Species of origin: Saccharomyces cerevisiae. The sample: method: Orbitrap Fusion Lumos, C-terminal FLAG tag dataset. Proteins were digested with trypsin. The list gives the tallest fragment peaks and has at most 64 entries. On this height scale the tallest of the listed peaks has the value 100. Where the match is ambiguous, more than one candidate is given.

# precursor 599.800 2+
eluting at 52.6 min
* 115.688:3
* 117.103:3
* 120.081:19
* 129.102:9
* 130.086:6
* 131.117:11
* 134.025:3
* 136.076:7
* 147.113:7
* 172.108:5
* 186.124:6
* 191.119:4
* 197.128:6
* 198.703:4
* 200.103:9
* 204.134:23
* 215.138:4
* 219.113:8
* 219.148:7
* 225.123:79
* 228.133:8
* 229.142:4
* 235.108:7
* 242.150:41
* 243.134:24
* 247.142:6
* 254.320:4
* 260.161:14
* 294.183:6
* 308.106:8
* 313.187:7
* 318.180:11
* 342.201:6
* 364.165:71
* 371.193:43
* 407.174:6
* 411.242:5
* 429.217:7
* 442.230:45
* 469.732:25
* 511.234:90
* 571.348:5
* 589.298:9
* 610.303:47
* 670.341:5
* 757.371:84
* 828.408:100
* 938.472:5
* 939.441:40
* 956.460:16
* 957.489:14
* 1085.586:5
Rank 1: [+42.0106]-SIQAFVFC[+57.0215]GK
Conf.: 99%
Could also be: n/a
Modified residues: acetylation on the N-terminus and carbamidomethylation on C8; Formula: C55H83N13O15S; Explained intensity: 84%; Species: Saccharomyces cerevisiae; Precursor neutral mass: 1197.585 Da; Residues the ladder does not order: S1-I2
Fragment assignments: y1+ (147.11) | y2+ (204.13) | y3+ (364.17) | y4+ (511.23) | y5+ (610.30) | y6+ (757.37) | y7+ (828.41) | y8+ (956.46) | b2+ (243.13) | b3+ (371.19) | b4+ (442.23) | b5+ (589.30) | y1-H2O+ (129.10) | y1-NH3+ (130.09) | y2-H2O+ (186.12) | y8-NH3+ (939.44) | b2-H2O+ (225.12) | a2+ (215.14) | QA-CO internal (172.11) | AF-CO internal (191.12) | QA internal (200.10) | AF internal (219.11) | FV-CO internal (219.15) | IQ internal (242.15) | FV internal (247.14) | FC[+57.0215] internal (308.11) | IQA internal (313.19) | AFV internal (318.18) | VFC[+57.0215] internal (407.17) | immonium F (120.08)